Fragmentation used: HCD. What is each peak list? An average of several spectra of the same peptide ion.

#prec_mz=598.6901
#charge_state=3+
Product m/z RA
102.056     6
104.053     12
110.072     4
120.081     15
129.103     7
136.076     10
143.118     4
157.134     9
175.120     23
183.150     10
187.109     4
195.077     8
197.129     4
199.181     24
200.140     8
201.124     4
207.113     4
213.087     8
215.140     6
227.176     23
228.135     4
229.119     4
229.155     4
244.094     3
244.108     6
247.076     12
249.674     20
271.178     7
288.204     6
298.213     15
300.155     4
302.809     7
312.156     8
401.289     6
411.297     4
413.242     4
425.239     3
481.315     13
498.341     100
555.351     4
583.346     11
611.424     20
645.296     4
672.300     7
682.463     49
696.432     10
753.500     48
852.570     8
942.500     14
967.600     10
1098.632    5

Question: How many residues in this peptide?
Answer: 17 residues in total.

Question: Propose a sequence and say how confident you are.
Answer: LLALDGIMDVAAIPLIR - high

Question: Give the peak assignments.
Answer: 175.120 = y1 | 288.204 = y2 | 401.289 = y3 | 498.341 = y4 | 249.674 = y4++ | 611.424 = y5 | 682.463 = y6 | 753.500 = y7 | 852.570 = y8 | 967.600 = y9 | 1098.632 = y10 | 227.176 = b2 | 298.213 = b3 | 411.297 = b4 | 583.346 = b6 | 696.432 = b7 | 942.500 = b9 | 271.178 = y2-NH3 | 481.315 = y4-NH3 | 199.181 = a2 | 555.351 = a6 | 201.124 = internal LD-CO | 229.119 = internal LD | 247.076 = internal MD | 300.155 = internal ALD | 413.242 = internal LALD | 104.053 = immonium M

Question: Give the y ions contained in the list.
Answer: y1, y2, y3, y4, y5, y6, y7, y8, y9 and y10.

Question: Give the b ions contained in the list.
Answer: b2, b3, b4, b6, b7 and b9.

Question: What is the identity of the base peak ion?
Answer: The peak at m/z 498.341 belongs to y4, i.e. the last 4 residues (PLIR), charge 1+.

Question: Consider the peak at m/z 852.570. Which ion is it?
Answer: The ion y8 gives the peak at m/z 852.570; it corresponds to the last 8 residues (VAAIPLIR), charge 1+.